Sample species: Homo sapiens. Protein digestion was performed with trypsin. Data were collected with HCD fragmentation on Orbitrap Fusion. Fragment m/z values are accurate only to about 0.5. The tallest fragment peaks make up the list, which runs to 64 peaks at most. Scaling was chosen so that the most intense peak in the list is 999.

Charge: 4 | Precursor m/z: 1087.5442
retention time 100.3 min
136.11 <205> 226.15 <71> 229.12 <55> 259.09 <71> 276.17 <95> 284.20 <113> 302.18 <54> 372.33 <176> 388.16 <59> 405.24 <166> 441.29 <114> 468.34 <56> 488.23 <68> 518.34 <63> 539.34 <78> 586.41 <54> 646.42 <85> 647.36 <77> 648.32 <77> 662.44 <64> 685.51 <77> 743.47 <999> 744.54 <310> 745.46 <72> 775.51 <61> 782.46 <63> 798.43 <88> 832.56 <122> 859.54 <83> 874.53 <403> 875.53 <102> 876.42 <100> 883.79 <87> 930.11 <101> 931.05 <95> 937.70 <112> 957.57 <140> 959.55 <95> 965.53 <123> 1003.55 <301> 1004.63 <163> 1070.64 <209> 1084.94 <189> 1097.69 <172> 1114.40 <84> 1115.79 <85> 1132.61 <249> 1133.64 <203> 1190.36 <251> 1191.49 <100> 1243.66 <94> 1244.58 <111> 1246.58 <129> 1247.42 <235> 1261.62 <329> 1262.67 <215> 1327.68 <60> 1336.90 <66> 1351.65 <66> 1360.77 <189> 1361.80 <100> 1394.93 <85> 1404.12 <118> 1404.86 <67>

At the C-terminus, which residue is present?
R, that is, arginine.

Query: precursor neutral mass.
4346.148 Da, which is the difference m/z − 1.00728 multiplied by 4.

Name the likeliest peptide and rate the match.
TSLADSSIFDSKVTEISKENLLIGSTSYVEEEMPQIETR, probability 99%

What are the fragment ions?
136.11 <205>[imm Y] 226.15 <71>[?] 229.12 <55>[?] 259.09 <71>[?] 276.17 <95>[y2] 284.20 <113>[b3-18] 302.18 <54>[b3] 372.33 <176>[y6^2+] 388.16 <59>[?] 405.24 <166>[y3] 441.29 <114>[?] 468.34 <56>[?] 488.23 <68>[b5] 518.34 <63>[y4] 539.34 <78>[?] 586.41 <54>[?] 646.42 <85>[y5] 647.36 <77>[?] 648.32 <77>[?] 662.44 <64>[b7] 685.51 <77>[?] 743.47 <999>[y6] 744.54 <310>[y6 iso1] 745.46 <72>[?] 775.51 <61>[b8] 782.46 <63>[?] 798.43 <88>[?] 832.56 <122>[?] 859.54 <83>[?] 874.53 <403>[y7] 875.53 <102>[y7 iso1] 876.42 <100>[?] 883.79 <87>[?] 930.11 <101>[?] 931.05 <95>[?] 937.70 <112>[?] 957.57 <140>[?] 959.55 <95>[?] 965.53 <123>[?] 1003.55 <301>[y8] 1004.63 <163>[y8 iso1] 1070.64 <209>[?] 1084.94 <189>[?] 1097.69 <172>[?] 1114.40 <84>[?] 1115.79 <85>[b31^3+] 1132.61 <249>[y9] 1133.64 <203>[?] 1190.36 <251>[b22^2+] 1191.49 <100>[?] 1243.66 <94>[y10-18] 1244.58 <111>[y10-17] 1246.58 <129>[b23^2+] 1247.42 <235>[?] 1261.62 <329>[y10] 1262.67 <215>[y10 iso1] 1327.68 <60>[?] 1336.90 <66>[?] 1351.65 <66>[b13] 1360.77 <189>[y11] 1361.80 <100>[y11 iso1] 1394.93 <85>[?] 1404.12 <118>[?] 1404.86 <67>[?]

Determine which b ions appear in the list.
b3, b5, b7, b8, b13, b22, b23 and b31.

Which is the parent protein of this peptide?
Protein ECT2 (ECT2, Q9H8V3), residues 14 to 52.

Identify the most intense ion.
m/z 743.47, ion y6, the last 6 residues (PQIETR), charge 1+.

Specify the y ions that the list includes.
y2, y3, y4, y5, y6, y7, y8, y9, y10 and y11.